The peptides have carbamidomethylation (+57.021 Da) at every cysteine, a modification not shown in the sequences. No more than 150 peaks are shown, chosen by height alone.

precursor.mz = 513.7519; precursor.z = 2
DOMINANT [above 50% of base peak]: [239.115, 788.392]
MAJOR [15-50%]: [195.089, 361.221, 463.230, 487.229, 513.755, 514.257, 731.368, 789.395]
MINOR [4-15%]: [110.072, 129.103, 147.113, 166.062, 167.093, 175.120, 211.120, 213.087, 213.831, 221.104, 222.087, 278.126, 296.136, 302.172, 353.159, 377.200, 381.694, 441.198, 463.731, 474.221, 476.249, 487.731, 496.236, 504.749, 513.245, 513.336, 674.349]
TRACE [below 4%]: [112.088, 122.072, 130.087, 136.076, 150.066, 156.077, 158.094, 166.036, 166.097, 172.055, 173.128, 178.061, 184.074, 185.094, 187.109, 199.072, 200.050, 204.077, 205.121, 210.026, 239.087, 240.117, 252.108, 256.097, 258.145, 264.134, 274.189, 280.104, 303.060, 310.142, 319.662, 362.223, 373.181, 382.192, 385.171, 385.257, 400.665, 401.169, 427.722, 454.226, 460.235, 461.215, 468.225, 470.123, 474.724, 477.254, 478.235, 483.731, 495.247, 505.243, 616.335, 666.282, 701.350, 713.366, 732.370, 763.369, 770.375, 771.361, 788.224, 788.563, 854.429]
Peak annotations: 110.072 imm(H), 112.088 imm(R-NH3), 158.094 y1-NH3, 167.093 HG-CO internal, 175.120 y1, 187.109 SV internal, 195.089 HG internal, 211.120 a2, 221.104 b2-H2O, 239.115 b2, 240.117 b2 M+1, 252.108 HGG internal, 274.189 y2, 278.126 b3-H2O, 296.136 b3, 353.159 b4, 361.221 y3, 362.223 y3 M+1, 401.169 PTDS internal, 454.226 y9-H2O 2+, 463.230 y9 2+, 463.731 y9 2+ M+1, 476.249 y4, 477.254 y4 M+1, 504.749 precursor-H2O 2+, 505.243 precursor-NH3 2+, 513.755 precursor 2+, 514.257 precursor 2+ M+1, 666.282 b7, 674.349 y6, 713.366 y7-H2O, 731.368 y7, 732.370 y7 M+1, 770.375 y8-H2O, 771.361 y8-NH3, 788.392 y8, 789.395 y8 M+1
Candidate: THGGPTDSVR 99%
Elemental formula: C41H67N15O16
Calculated mass: 1025.4890 Da
Precursor error: +0.2 ppm
Intensity explained: 68%
Species: Danio rerio
Precursor neutral mass: 1025.489 Da

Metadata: Derived from Danio rerio. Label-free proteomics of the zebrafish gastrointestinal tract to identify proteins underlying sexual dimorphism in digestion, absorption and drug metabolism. The proteins were cleaved with trypsin. Which instrument and fragmentation? Q Exactive HF and HCD.